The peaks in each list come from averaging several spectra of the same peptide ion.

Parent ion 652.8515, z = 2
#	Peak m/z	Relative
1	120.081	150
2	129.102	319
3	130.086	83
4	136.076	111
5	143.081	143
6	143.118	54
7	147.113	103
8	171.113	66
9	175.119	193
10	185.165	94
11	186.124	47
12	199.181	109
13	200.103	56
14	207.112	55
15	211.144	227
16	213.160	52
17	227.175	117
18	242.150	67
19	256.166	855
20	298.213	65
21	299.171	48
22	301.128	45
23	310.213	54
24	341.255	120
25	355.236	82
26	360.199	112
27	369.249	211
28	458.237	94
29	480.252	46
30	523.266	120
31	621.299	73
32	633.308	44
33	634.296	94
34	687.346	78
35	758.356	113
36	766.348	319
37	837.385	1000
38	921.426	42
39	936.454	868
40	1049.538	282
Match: AALLVADQYGQR - secure
Modifications: none
Elemental formula: C57H93N17O18
From protein: Glycerol dehydrogenase (gldA, P0A9S5)
Location: 350-361
Protein's organism: Escherichia coli
Stretches of unproven order: D7-Q8, G10-Q11
Fragment matches:
175.119	y1 +R
360.199	y3 +GQ
523.266	y4 +Y
766.348	y6 +DQ
837.385	y7 +A
936.454	y8 +V
1049.538	y9 +L
143.081	b2 +AA
256.166	b3 +L
369.249	b4 +L
634.296	y5-17
341.255	a4
143.118	internal-VA-28
171.113	internal-VA
185.165	internal-LV-28
199.181	internal-LL-28
213.160	internal-LV
227.175	internal-LL
298.213	internal-ALL
136.076	Y immonium

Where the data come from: The sample was taken from Escherichia coli. Fragmentation | HCD.